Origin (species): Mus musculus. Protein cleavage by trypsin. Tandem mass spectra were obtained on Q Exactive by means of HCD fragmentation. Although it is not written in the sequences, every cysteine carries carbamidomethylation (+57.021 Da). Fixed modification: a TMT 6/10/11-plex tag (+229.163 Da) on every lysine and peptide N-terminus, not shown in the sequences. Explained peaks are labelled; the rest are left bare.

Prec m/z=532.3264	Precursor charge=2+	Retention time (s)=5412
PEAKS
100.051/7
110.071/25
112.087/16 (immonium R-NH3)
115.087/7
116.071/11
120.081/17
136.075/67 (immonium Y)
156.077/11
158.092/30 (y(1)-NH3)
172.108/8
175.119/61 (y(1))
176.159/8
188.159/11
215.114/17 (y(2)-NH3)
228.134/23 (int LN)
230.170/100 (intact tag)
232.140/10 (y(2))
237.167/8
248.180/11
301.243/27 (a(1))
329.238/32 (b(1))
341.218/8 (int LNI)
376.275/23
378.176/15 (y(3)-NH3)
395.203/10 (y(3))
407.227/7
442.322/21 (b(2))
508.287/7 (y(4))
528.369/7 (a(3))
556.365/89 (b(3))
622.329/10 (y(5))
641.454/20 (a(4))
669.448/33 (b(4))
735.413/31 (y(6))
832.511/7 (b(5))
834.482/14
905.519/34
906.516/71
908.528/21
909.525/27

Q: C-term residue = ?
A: That is arginine (R).

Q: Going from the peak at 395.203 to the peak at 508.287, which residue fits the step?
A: Observed 113.084, residue mass 113.084, matched to leucine or isoleucine (L/I).

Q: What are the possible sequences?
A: VLNIYGR
Confidence: 99%

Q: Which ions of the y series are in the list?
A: y1, y2, y3, y4, y5 and y6.

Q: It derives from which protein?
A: Unconventional myosin-Id (Myo1d, Q5SYD0), residues 54 to 60.